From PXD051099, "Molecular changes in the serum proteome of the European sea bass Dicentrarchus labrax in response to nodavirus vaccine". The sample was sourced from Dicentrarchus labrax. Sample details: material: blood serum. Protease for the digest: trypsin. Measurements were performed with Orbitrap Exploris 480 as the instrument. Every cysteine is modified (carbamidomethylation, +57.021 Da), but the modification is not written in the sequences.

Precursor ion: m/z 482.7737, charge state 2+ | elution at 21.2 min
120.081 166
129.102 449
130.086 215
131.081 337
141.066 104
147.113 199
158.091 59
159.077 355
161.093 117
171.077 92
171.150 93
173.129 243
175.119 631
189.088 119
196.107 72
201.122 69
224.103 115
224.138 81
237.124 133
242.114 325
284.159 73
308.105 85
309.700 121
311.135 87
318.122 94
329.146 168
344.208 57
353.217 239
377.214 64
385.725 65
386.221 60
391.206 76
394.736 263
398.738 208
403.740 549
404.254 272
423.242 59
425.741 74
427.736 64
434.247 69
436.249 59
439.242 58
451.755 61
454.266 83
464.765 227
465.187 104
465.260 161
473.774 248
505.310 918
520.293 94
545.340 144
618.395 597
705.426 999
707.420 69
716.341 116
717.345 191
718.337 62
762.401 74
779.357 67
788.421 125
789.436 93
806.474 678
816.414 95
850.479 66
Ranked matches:
1. GTTSLTTKR (firm)
PTMs: none
Molecular formula: C39H73N13O15
Calculated monoisotopic mass: 963.5349 Da
Error: -2.1 ppm
Explained intensity: 61%
Cleavages seen: 6 of 8
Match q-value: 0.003
Taxon: Dicentrarchus labrax
Neutral mass: 963.533 Da
Peptide ends: one end was not made by the enzyme
Order not shown by the fragments: T6-K8
Explained peaks: 175.12 y1 | 505.31 y4 | 618.40 y5 | 309.70 y5²⁺ | 705.43 y6 | 353.22 y6²⁺ | 806.47 y7 | 403.74 y7²⁺ | 454.27 y8²⁺ | 159.08 b2 | 158.09 y1-NH3 | 344.21 y6-H2O²⁺ | 394.74 y7-H2O²⁺ | 141.07 b2-H2O | 242.11 b3-H2O | 329.15 b4-H2O | 131.08 a2 | 473.77 parent-H2O²⁺ | 161.09 TS-CO internal | 171.08 TS-H2O internal | 173.13 SL-CO internal | 189.09 TS internal | 201.12 SL internal